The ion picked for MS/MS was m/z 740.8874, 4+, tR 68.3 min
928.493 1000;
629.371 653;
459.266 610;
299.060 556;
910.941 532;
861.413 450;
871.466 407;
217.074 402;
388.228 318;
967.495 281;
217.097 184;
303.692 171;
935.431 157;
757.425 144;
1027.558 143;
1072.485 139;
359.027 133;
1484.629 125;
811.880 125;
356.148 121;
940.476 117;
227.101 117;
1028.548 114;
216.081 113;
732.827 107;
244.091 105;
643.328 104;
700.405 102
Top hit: APSALDKEDKTYSTDVVIVGGGGAGLAAAAR
Estimated probability: 0.90
Other candidates: none
PTMs: none
Theoretical neutral mass: 2959.5251 Da
Bonds covered: 11 of 30
Source protein: Urocanate reductase (urdA, Q8DW88)
Taxon: Streptococcus mutans
Precursor neutral mass: 2959.520 Da
Residues whose order the peaks leave open: A1-D15, G25-L26, A28-R31
Interpreted peaks:
| m/z | ion |
|---|---|
| 388.228 | y4 |
| 459.266 | y5 |
| 629.371 | y7 |
| 700.405 | y8 |
| 757.425 | y9 |
| 811.880 | b15++ |
| 861.413 | b16++ |
| 871.466 | y11 |
| 910.941 | b17++ |
| 928.493 | y12 |
| 967.495 | b18++ |
| 1027.558 | y13 |

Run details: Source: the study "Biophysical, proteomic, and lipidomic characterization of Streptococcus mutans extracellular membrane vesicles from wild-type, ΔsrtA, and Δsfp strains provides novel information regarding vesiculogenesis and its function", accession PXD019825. Origin (species): Streptococcus mutans serotype C. Sample conditions: material: cytoplasmic membrane; medium: Terleckyj defined medium; genotype: srtA deletion. The protease here was trypsin. Mass spectrometer used: Q Exactive HF.